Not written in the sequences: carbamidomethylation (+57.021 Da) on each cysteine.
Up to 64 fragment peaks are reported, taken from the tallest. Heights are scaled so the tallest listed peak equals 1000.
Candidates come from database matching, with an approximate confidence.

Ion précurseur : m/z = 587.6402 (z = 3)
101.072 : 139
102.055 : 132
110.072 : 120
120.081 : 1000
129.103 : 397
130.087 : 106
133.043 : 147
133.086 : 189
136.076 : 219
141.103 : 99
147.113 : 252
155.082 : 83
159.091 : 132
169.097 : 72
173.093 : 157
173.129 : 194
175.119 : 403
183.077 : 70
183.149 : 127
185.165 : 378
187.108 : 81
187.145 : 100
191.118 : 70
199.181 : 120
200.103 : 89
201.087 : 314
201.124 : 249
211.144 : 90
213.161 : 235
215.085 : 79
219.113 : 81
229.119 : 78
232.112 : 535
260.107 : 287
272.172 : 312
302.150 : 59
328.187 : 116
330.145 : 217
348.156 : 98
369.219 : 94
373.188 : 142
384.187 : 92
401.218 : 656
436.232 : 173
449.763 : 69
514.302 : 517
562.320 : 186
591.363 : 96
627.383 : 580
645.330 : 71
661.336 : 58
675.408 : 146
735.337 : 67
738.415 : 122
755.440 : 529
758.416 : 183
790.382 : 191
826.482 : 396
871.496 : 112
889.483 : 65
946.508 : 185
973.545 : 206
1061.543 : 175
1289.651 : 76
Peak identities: 147.113 y1 +K, 562.320 y5, 675.408 y6 +I, 889.483 y8 +DV, 946.508 y9 +G, 1061.543 y10 +D, 1289.651 y12 +DI, 645.330 y12^2+, 260.107 b2 +CV, 373.188 b3 +L, 129.103 y1-H2O, 130.087 y1-NH3, 871.496 y8-H2O, 133.043 a1, 232.112 a2, 102.055 imm(E)
Putative IDs:
1. CVLVDIDGDVIEASKK - almost certain, 99%
Chemical formula: C75H129N19O27S | Explained intensity: 24% | Backbone bonds with an ion: 9 of 15 | Protein: Spermidine synthase, putative (Tb09.v1.0380, Q38EH6) | Taxon: Trypanosoma brucei

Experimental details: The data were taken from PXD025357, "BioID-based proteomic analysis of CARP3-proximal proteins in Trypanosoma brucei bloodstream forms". Origin (species): Trypanosoma brucei. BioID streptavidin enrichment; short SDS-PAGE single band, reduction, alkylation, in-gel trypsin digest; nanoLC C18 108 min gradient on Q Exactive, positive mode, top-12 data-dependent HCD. Sample details: material: cells; time: bloodstream form. Proteins were digested with trypsin. Analysis was carried out on Q Exactive. Fragment m/z values are singly charged equivalents where a charge could be assigned, and as recorded otherwise.